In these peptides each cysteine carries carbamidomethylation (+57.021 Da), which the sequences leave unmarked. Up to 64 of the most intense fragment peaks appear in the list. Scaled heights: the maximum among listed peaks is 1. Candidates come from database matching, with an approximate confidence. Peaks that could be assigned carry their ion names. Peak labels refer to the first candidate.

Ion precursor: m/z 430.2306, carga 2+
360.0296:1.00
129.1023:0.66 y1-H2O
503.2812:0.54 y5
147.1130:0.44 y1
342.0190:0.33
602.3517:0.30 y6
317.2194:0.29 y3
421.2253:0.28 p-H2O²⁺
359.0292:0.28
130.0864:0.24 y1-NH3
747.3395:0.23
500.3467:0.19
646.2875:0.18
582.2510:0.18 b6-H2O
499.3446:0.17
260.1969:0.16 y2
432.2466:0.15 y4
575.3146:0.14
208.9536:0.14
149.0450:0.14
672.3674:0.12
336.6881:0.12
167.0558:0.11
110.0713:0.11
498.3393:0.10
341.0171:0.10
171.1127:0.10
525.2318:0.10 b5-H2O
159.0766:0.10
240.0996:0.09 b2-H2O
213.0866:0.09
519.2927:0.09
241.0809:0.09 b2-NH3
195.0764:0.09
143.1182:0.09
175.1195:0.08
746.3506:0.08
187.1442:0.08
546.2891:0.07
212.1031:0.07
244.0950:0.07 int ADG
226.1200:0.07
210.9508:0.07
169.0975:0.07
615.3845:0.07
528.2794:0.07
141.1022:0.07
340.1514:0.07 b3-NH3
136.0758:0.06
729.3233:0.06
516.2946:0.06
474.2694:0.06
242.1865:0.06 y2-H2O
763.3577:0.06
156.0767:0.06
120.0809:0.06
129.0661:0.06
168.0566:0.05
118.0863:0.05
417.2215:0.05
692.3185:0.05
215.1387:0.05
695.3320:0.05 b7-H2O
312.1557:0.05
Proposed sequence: QEVADGLK, probability 0.99
Modified residues: none
Chemical formula: C36H62N10O14
Monoisotopic mass: 858.4447 Da
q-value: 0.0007
Residues the ladder does not order: Q1-E2

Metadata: The material is from Danio rerio. Sample conditions: material: gut; genotype: wild type. Protein digestion was performed with trypsin. Instrument used: Orbitrap Exploris 480. Fragmentation used: HCD.